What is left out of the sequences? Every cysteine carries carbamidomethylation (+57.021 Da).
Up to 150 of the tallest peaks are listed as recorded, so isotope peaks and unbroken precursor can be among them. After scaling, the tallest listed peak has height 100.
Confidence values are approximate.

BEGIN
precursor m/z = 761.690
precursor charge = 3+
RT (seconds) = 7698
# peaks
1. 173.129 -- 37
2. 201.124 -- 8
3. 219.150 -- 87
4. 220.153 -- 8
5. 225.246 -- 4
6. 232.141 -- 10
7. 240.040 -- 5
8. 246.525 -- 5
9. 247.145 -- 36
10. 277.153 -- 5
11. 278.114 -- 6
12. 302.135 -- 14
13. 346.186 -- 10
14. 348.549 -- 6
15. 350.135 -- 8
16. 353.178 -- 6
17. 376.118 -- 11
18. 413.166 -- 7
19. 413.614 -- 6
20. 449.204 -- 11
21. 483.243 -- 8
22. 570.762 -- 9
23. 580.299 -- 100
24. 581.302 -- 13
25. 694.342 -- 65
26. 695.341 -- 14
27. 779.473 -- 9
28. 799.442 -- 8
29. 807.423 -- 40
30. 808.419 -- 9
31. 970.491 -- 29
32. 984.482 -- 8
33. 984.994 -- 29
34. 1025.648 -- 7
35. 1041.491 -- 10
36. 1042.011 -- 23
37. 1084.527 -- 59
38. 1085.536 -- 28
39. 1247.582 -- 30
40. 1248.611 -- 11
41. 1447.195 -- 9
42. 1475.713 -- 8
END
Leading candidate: VFSDVMEDLYNYINPHNGR
Posterior probability: 99%
Modifications: none | Calculated mass: 2282.0426 Da | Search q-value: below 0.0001 | Precursor neutral mass: 2282.048 Da
Fragment matches: 219.150 = a2+, 220.153 = a2+ M+1, 232.141 = y2+, 247.145 = b2+, 277.153 = internal-LY, 278.114 = internal-YN, 302.135 = internal-SDV, 346.186 = y3+, 350.135 = internal-FSD, 376.118 = internal-MED, 449.204 = b4+, 483.243 = y4+, 580.299 = y5+, 581.302 = y5+ M+1, 694.342 = y6+, 695.341 = y6+ M+1, 807.423 = y7+, 970.491 = y8+, 1084.527 = y9+, 1085.536 = y9+ M+1, 1247.582 = y10+, 1475.713 = y12+

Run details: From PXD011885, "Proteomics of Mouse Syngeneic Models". Sample: Mus musculus. Sample conditions: strain: A20; tumor type: B cell lymphoma; extract: membrane-enriched fraction. Enzymatic digestion was performed using trypsin. The mass spectrometer used was Q Exactive, with HCD as the fragmentation method.